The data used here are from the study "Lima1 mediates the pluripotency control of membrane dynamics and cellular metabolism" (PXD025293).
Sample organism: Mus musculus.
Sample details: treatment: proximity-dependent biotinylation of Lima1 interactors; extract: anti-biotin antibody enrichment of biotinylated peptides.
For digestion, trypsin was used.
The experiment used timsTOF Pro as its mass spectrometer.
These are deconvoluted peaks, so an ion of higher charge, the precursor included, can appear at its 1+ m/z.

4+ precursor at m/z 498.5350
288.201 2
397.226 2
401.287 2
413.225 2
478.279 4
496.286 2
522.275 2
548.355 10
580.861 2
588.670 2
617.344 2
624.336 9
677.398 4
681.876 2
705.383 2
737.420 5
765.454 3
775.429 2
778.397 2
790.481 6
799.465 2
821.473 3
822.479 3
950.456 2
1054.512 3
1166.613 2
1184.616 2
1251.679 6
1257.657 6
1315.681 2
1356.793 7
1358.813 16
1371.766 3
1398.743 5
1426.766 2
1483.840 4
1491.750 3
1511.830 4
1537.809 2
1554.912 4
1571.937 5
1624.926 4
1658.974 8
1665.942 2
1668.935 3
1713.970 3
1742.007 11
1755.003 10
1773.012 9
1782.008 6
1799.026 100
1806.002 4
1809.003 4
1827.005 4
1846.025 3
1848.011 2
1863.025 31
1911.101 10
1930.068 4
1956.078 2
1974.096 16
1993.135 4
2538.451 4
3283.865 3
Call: KGM(+15.99)SGRPTRTLIEFLLR
Confidence in the match: secure
Calculated monoisotopic mass: 1990.1146 Da
Matched intensity: 53%
Bonds covered: 11 of 16
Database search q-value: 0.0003
Protein: Cytosol aminopeptidase (Lap3, Q9CPY7)
Organism: Mus musculus
Precursor neutral mass: 1990.111 Da
Order taken from the database: G5-R6, P7-T8, R9-L11, L16-R17
Identified fragments:
| m/z | ion |
|---|---|
| 288.201 | y2 |
| 401.287 | y3 |
| 548.355 | y4 |
| 580.861 | y9++ |
| 677.398 | y5 |
| 790.481 | y6 |
| 821.473 | y14-NH3++ |
| 1184.616 | b11-NH3 |
| 1358.813 | y11 |
| 1554.912 | y13-NH3 |
| 1571.937 | y13 |
| 1658.974 | y14 |
| 1742.007 | y15-CH4SO |
| 1799.026 | y16-CH4SO |
| 1806.002 | y15 |
| 1863.025 | y16 |